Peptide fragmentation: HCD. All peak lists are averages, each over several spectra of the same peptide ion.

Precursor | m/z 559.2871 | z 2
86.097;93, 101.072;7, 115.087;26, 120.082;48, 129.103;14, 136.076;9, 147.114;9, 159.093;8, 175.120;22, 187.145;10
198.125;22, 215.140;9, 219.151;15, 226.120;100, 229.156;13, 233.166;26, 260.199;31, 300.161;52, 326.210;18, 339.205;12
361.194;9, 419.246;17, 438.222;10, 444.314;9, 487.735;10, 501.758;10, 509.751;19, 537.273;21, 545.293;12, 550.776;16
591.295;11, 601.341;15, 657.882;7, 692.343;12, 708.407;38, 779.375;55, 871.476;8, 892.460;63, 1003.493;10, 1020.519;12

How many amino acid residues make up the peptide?
10 amino acid residues.

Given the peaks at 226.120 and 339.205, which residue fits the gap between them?
For a gap of 113.085, the match is leucine or isoleucine (L/I), with residue mass 113.084.

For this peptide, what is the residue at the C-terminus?
Arginine, i.e. R.

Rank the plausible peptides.
PQISTGDMLR
How sure: 99%
Other contenders: none

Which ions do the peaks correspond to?
y1 +R: 175.120
y3 +ML: 419.246
y5 +GD: 591.295
y6 +T: 692.343
y7 +S: 779.375
y8 +I: 892.460
y9 +Q: 1020.519
b2 +PQ: 226.120
b3 +I: 339.205
y8-NH3^2+: 438.222
y9-NH3: 1003.493
y9-H2O^2+: 501.758
a2: 198.125
p-NH3^2+: 550.776
imm(L/I): 86.097
imm(Q): 101.072

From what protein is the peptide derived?
Adenylate kinase (adk, P69441), residues 27 to 36.

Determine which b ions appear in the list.
b2 and b3.

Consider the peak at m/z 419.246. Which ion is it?
m/z 419.246 is due to y3, that is, the last 3 residues (MLR), charge 1+.